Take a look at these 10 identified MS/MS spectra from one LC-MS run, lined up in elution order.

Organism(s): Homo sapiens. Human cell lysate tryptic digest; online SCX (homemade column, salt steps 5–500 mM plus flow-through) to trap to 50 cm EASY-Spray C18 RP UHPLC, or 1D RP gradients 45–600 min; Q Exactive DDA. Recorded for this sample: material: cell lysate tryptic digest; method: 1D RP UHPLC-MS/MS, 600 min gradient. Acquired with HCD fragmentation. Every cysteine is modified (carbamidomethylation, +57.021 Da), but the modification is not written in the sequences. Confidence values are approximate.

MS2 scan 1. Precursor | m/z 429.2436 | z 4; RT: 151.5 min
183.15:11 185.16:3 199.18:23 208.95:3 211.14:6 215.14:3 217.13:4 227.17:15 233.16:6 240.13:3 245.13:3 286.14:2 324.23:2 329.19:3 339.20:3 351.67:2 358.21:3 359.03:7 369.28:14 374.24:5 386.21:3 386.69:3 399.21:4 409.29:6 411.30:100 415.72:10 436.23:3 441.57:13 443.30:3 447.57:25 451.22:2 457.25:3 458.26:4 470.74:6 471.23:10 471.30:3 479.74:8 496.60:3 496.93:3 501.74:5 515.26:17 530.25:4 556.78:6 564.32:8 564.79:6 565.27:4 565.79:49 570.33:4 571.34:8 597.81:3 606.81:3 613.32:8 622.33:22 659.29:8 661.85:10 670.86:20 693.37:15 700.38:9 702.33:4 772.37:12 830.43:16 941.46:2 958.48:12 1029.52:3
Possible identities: {"LLFPLTAQHENFRK": "99%"}
Modifications: none
Explained intensity: 56%
Backbone bonds with an ion: 9 of 13
Fragment ions: int. PL-CO (183.15) | a2 (199.18) | int. PL (211.14) | int. LT (215.14) | y3-NH3^2 (217.13) | b2 (227.17) | int. FP (245.13) | int. LFP (358.21) | b3 (374.24) | y6^2 (415.72) | a4 (443.30) | y11^3 (447.57) | y7-H2O^2 (470.74) | y7-NH3^2 (471.23) | b4 (471.30) | y7^2 (479.74) | y12^3 (496.60) | y12^3 iso1 (496.93) | y8^2 (515.26) | y9-H2O^2 (556.78) | y4 (564.32) | y9^2 (565.79) | y10-H2O^2 (613.32) | y10^2 (622.33) | y11-H2O^2 (661.85) | y11^2 (670.86) | y5 (693.37) | y6 (830.43) | y7-NH3 (941.46) | y7 (958.48) | y8 (1029.52)

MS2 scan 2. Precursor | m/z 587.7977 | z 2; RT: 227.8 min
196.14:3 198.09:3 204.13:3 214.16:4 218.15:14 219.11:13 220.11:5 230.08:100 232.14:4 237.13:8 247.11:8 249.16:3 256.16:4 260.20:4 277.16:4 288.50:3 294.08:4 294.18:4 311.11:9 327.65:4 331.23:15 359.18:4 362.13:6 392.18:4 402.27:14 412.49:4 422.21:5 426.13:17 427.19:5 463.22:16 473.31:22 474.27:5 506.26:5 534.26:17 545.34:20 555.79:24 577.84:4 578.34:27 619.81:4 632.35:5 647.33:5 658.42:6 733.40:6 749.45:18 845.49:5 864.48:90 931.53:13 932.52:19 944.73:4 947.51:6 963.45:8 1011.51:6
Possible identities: {"YM(+15.99)DYLAALAK": "99%"}
Modifications: oxidation on M2
Explained intensity: 45%
Backbone bonds with an ion: 7 of 9
Fragment ions: y2 (218.15) | b2-CH4SO (247.11) | int. LAA (256.16) | b2 (311.11) | y3 (331.23) | b3-CH4SO (362.13) | int. DYL (392.18) | y4 (402.27) | b3 (426.13) | int. DYLA (463.22) | y5 (473.31) | y9^2 (506.26) | parent-CH4SO^2 (555.79) | y7 (749.45) | y8 (864.48) | y9-CH4SO (947.51) | y9 (1011.51)

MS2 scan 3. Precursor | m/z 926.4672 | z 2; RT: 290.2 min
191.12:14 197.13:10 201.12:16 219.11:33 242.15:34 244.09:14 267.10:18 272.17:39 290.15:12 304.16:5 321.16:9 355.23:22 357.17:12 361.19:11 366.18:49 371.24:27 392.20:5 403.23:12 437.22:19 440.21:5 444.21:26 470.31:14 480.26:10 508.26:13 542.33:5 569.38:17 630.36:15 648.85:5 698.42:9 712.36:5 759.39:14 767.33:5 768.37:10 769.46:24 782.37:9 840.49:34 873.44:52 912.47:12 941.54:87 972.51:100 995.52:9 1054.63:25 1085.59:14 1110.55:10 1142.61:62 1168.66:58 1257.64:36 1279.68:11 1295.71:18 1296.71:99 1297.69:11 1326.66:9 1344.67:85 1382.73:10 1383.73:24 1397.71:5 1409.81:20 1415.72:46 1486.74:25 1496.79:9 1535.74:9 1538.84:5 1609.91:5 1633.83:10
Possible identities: {"AFFAASDGIVNENLVER": "99%"}
Modifications: none
Explained intensity: 46%
Backbone bonds with an ion: 13 of 16
Fragment ions: a2 (191.12) | b2 (219.11) | int. NE (244.09) | int. FAA (290.15) | y2 (304.16) | int. ENL (357.17) | b3 (366.18) | y3 (403.23) | b4 (437.22) | a5 (480.26) | b5 (508.26) | y5 (630.36) | y6 (759.39) | b8 (767.33) | y7 (873.44) | y8 (972.51) | y9 (1085.59) | y10 (1142.61) | y11 (1257.64) | y12-H2O (1326.66) | y12 (1344.67) | y13-H2O (1397.71) | y13 (1415.72) | y14 (1486.74) | y15 (1633.83)

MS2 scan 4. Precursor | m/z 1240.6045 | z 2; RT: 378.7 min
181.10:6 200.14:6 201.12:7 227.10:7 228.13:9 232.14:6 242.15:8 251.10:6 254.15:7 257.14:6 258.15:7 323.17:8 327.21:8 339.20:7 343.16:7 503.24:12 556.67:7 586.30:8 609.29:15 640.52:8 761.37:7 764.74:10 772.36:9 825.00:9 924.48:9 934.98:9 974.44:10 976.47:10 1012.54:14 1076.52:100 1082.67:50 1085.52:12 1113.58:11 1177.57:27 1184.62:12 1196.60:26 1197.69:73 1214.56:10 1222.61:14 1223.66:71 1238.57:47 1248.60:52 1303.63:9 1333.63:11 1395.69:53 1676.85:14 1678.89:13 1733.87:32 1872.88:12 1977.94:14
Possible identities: {"TSSNIDEGPLAFATPEQISM(+15.99)DLK": "90%"}
Modifications: oxidation on M20
Explained intensity: 42%
Backbone bonds with an ion: 8 of 22
Fragment ions: int. GPLA (339.20) | int. NID (343.16) | b5 (503.24) | y5 (609.29) | y9 (1076.52) | b11 (1085.52) | y10-CH4SO (1113.58) | y10 (1177.57) | b12-H2O (1214.56) | y11 (1248.60) | b13 (1303.63) | y12 (1395.69) | y15 (1676.85) | y16 (1733.87) | y18 (1977.94)

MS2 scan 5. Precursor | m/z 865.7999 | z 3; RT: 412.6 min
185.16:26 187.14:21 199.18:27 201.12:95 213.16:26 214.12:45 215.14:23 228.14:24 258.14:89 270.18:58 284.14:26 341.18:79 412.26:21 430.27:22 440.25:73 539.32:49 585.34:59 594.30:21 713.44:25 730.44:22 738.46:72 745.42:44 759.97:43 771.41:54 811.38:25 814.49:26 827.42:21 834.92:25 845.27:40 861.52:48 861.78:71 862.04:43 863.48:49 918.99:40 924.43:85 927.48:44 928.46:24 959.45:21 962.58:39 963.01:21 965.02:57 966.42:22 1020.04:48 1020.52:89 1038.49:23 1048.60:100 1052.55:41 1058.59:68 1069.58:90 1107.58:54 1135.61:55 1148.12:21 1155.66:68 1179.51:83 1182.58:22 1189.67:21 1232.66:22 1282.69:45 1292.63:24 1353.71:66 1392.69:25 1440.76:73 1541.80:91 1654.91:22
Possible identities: {"SLTGVVNAQALTSAFSPHTKPWIGL": "98%"}
Modifications: none
Explained intensity: 49%
Backbone bonds with an ion: 17 of 24
Fragment ions: int. LT-CO (187.14) | b2 (201.12) | int. VN (214.12) | int. LT (215.14) | int. TGV (258.14) | int. PW (284.14) | b4-H2O (341.18) | b5-H2O (440.25) | b6-H2O (539.32) | y5 (585.34) | y6 (713.44) | y14^2 (771.41) | y7 (814.49) | y16^2 (863.48) | y17-NH3^2 (918.99) | y17^2 (927.48) | y18^2 (963.01) | y19^2 (1020.04) | y9 (1048.60) | y20^2 (1069.58) | y10 (1135.61) | b24^2 (1232.66) | y11 (1282.69) | y12 (1353.71) | y13 (1440.76) | y14 (1541.80) | y15 (1654.91)

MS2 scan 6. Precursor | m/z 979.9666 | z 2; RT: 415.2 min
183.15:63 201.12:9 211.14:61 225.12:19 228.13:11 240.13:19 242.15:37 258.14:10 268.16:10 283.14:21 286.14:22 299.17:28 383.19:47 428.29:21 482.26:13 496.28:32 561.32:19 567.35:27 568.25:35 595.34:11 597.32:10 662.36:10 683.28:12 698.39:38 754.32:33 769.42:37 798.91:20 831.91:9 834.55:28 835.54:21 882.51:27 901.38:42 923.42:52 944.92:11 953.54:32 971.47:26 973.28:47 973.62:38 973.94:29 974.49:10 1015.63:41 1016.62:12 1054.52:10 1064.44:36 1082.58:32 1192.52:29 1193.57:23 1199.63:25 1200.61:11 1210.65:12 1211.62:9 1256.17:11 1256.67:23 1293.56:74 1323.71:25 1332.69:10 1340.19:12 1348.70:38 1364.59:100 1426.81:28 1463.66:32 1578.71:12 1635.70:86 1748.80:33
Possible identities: {"LPIGDVATQYFADRDMF": "99%"}
Modifications: none
Explained intensity: 51%
Backbone bonds with an ion: 14 of 16
Fragment ions: a2 (183.15) | b2 (211.14) | int. PIG (268.16) | int. IGD (286.14) | int. PIGD (383.19) | int. PIGDV (482.26) | b5 (496.28) | a6 (567.35) | y4 (568.25) | b6 (595.34) | y5 (683.28) | y6 (754.32) | b15^2 (831.91) | y7 (901.38) | y16^2 (923.42) | parent-NH3^2 (971.47) | y8 (1064.44) | y9 (1192.52) | y10 (1293.56) | y11 (1364.59) | y12 (1463.66) | y13 (1578.71) | y14 (1635.70) | y15 (1748.80)

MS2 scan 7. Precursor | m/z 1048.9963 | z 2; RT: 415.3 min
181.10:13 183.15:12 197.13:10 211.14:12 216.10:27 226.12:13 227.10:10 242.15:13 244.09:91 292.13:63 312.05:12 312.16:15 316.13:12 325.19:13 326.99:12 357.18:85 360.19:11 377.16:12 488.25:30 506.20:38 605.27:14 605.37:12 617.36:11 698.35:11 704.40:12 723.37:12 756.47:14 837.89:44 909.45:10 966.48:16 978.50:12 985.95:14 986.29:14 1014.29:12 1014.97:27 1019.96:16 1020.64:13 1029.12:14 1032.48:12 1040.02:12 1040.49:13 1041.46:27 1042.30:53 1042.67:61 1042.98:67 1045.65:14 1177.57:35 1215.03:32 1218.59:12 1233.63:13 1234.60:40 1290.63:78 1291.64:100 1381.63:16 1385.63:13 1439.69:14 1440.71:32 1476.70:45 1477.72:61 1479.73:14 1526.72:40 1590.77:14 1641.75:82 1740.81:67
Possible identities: {"NEIVDSFDDMNLSESLLR": "90%"}
Modifications: none
Explained intensity: 27%
Backbone bonds with an ion: 8 of 17
Fragment ions: a2 (216.10) | b2 (244.09) | b3 (357.18) | y5 (617.36) | y6 (704.40) | parent-NH3^2 (1040.49) | y10 (1177.57) | y12 (1439.69) | y13 (1526.72) | y14 (1641.75) | y15 (1740.81)

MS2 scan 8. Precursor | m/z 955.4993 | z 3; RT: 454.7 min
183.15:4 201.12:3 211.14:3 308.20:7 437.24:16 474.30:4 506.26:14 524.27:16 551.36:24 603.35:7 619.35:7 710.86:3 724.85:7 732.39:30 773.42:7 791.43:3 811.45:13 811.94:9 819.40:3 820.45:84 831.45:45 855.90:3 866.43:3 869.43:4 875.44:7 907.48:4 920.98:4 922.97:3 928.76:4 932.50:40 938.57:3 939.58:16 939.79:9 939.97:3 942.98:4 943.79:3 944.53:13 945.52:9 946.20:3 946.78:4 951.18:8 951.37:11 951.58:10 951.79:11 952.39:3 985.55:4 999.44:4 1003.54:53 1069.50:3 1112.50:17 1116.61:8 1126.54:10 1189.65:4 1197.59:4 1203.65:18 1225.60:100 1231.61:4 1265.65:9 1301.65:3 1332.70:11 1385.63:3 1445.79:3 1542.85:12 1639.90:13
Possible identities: {"VGGPEYVHCLLPPLESLATVEETVVR": "99%"}
Modifications: only the fixed ones
Explained intensity: 67%
Backbone bonds with an ion: 14 of 25
Fragment ions: int. LP-CO (183.15) | int. SL (201.12) | int. LP (211.14) | int. LPP (308.20) | int. PPLE (437.24) | y4 (474.30) | int. HCLL (524.27) | y5 (603.35) | y6 (732.39) | y15-H2O^2 (811.45) | y15-NH3^2 (811.94) | y15^2 (820.45) | y7 (831.45) | y8 (932.50) | b9 (999.44) | y9 (1003.54) | b10 (1112.50) | y10 (1116.61) | y11 (1203.65) | b11 (1225.60) | y12 (1332.70) | y13 (1445.79) | y14 (1542.85) | y15 (1639.90)

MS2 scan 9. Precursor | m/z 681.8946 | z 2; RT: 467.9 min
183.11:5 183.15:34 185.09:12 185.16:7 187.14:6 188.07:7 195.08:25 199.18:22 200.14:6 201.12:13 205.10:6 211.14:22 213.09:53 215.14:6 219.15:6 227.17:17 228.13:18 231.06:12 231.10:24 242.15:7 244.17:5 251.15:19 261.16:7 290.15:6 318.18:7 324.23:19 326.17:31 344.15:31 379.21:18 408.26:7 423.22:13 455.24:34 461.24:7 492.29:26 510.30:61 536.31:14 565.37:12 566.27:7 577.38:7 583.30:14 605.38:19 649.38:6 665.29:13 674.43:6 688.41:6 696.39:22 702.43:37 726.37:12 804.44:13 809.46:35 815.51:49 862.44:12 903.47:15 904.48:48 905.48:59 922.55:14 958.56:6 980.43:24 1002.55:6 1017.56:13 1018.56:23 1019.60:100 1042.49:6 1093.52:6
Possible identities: {"ETLPLLLQHLW": "99%"}
Modifications: none
Explained intensity: 46%
Backbone bonds with an ion: 9 of 10
Fragment ions: y1 (205.10) | b2-H2O (213.09) | b2 (231.10) | y2 (318.18) | int. LPL (324.23) | b3-H2O (326.17) | int. LQH (379.21) | b4-H2O (423.22) | y3 (455.24) | int. LLQH (492.29) | y8^2 (510.30) | b5-H2O (536.31) | int. PLLLQ (565.37) | y4-NH3 (566.27) | y4 (583.30) | b6-H2O (649.38) | y5 (696.39) | int. PLLLQH (702.43) | y6 (809.46) | y7 (922.55) | y8 (1019.60)

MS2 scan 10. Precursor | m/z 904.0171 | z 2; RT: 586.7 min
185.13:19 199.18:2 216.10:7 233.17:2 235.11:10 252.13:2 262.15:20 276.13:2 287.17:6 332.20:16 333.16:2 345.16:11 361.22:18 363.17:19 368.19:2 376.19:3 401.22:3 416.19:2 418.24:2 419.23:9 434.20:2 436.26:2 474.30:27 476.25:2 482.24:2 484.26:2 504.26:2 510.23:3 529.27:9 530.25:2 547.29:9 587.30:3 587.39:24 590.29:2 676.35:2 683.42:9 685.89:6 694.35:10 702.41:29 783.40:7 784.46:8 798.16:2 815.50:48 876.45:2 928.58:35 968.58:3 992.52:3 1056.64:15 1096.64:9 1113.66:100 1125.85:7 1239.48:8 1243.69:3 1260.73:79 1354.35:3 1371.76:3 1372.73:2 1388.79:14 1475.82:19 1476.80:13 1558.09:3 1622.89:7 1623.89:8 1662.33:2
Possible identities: {"AIFSQFGQILDILVSR": "99%"}
Modifications: none
Explained intensity: 84%
Backbone bonds with an ion: 13 of 15
Fragment ions: b2 (185.13) | int. SQ (216.10) | int. FS (235.11) | y2 (262.15) | int. QF (276.13) | b3 (332.20) | int. QFG (333.16) | int. FSQ-H2O (345.16) | y3 (361.22) | int. FSQ (363.17) | b4-H2O (401.22) | b4 (419.23) | y4 (474.30) | int. IFSQ (476.25) | int. FSQF (510.23) | b5-H2O (529.27) | b5 (547.29) | y5 (587.39) | b6-H2O (676.35) | y12-H2O^2 (685.89) | b6 (694.35) | y6 (702.41) | y7 (815.50) | y8 (928.58) | b9 (992.52) | y9 (1056.64) | y10-NH3 (1096.64) | y10 (1113.66) | y11 (1260.73) | y12-NH3 (1371.76) | y12 (1388.79) | y13 (1475.82) | y14 (1622.89) | y14 iso1 (1623.89)